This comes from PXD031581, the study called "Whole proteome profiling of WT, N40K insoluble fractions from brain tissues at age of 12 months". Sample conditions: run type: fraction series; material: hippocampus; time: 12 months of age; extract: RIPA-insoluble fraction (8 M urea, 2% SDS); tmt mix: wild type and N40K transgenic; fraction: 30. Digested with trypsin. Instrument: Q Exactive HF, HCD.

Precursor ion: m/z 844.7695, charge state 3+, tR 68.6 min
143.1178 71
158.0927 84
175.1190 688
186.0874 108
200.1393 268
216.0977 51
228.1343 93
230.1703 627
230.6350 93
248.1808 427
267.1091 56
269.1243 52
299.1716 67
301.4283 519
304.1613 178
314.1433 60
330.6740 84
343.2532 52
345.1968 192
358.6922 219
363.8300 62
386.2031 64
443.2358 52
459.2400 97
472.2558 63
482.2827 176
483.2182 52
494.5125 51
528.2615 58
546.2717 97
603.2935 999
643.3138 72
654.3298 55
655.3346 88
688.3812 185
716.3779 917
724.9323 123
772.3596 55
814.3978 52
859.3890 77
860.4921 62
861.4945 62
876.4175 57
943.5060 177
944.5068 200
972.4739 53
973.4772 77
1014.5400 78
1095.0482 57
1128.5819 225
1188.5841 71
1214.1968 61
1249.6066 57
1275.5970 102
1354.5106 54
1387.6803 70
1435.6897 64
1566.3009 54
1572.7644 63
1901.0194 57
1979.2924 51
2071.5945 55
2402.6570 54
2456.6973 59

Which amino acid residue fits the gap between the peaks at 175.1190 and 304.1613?
A residue mass of 129.0426, that of glutamate (E), matches the observed gap of 129.0423.

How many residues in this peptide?
Length: 21 residues.

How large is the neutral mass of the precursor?
It comes to 2531.287 Da, via (m/z − 1.00728) × 3.

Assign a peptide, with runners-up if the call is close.
[+229.1629]-DNSGIQVANLSSQLSEAERER
Conf.: 99%

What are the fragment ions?
y1-NH3 158.0927
y1 175.1190
int. AN 186.0874
int. QV-CO 200.1393
int. SQ 216.0977
int. QV 228.1343
cleaved tag 230.1703
y3^2 230.6350
int. GIQ 299.1716
y2 304.1613
y5^2 330.6740
b1 345.1968
int. SGIQ 386.2031
y3-NH3 443.2358
b2 459.2400
b3-H2O 528.2615
b3 546.2717
b4 603.2935
y5-NH3 643.3138
a5 688.3812
b5 716.3779
y6-NH3 772.3596
y7-NH3 859.3890
y7 876.4175
b7 943.5060
b7 13C 944.5068
y8-NH3 972.4739
b8 1014.5400
b9 1128.5819
y12-NH3 1387.6803
y14-NH3 1572.7644

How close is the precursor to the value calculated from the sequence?
From the calculated m/z, 844.7666, an error of +3.5 ppm follows.

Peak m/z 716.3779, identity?
m/z 716.3779 is assigned as b5, that is, the first 5 residues (DNSGI), charge 1+.